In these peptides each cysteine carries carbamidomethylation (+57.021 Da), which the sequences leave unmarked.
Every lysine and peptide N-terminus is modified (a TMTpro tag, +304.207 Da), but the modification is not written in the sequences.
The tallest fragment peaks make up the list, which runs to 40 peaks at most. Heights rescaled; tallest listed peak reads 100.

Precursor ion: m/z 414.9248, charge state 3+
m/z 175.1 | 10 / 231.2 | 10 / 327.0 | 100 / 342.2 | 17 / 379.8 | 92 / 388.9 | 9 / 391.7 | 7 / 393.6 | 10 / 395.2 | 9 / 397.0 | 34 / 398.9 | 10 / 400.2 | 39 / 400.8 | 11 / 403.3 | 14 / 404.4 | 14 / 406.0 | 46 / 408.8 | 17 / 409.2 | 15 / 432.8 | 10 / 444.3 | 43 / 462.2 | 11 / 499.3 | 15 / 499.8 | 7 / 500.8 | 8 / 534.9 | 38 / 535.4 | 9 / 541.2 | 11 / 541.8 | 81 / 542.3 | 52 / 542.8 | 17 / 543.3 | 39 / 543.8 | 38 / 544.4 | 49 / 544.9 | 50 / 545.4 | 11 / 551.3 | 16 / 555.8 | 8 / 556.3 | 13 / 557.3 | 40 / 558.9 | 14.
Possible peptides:
- RLPQPTAR | fairly confident, 90%
Calculated mass: 1241.7529 Da | Explained intensity: 17% | Bond coverage: 4 of 7 | Source protein: Maltokinase (KY5_5577c, A0A291QGM6) | Precursor neutral mass: 1241.753 Da
Peaks accounted for: 175.1 y1, 231.2 b1++, 400.2 b4++, 409.2 precursor-H2O+++, 444.3 y4, 499.3 b6++, 534.9 b7++, 556.3 b2-H2O

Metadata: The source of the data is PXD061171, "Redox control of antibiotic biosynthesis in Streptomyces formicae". Source organism: Streptomyces formicae. Sample details: material: whole-cell biomass; medium: SFM agar; time: 5 days growth. Proteins were subjected to digestion with trypsin. Instrument: Orbitrap Eclipse; fragmentation: CID. MS2 resolution: low (0.5 m/z tolerance).